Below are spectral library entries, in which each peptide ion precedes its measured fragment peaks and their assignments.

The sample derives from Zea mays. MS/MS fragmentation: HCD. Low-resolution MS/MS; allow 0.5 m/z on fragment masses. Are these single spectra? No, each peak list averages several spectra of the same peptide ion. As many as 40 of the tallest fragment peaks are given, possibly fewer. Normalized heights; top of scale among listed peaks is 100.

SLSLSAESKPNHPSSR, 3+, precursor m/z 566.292
  129.45:27
  173.17:100 "a2"
  174.11:9
  175.15:10 "y1"
  185.21:25
  201.16:33 "b2"
  213.20:9
  216.19:12
  270.20:21 "b3-H2O"
  288.21:26 "b3"
  289.20:9
  304.35:7
  397.90:10 "y7²⁺"
  412.42:23
  446.36:33 "y4"
  462.01:7 "y8²⁺"
  468.99:15
  470.38:28 "b5-H2O"
  505.48:15 "y9²⁺"
  509.55:8
  518.31:40
  518.92:22
  548.40:12
  560.97:7 "y10-H2O²⁺"
  570.02:8 "y10²⁺"
  583.40:8 "y5"
  605.55:20 "y11²⁺"
  607.49:12
  640.14:9
  649.08:63 "y12²⁺"
  649.99:10
  705.64:20 "y13²⁺"
  740.30:8
  749.17:55 "y14²⁺"
  750.08:10
  794.48:82 "y7"
  795.48:27 "y7+i"
  823.53:45
  824.53:18
  1009.59:9 "y9"
Confidence: 99%

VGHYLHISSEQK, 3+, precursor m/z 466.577
  147.09:100 "y1"
  175.06:39
  273.15:29
  317.71:30
  340.27:80
  351.08:12
  354.23:87 "b6²⁺"
  358.08:90
  386.15:45
  387.14:24
  431.37:23
  457.17:35 "b4"
  497.44:15 "b9²⁺"
  544.17:36
  551.20:40
  552.53:34 "y9²⁺"
  553.34:33
  579.20:49
  649.82:51 "y11²⁺"
  662.44:10
  689.45:17 "b6-H2O"
  691.32:74 "y6"
  732.34:41
Confidence: 99%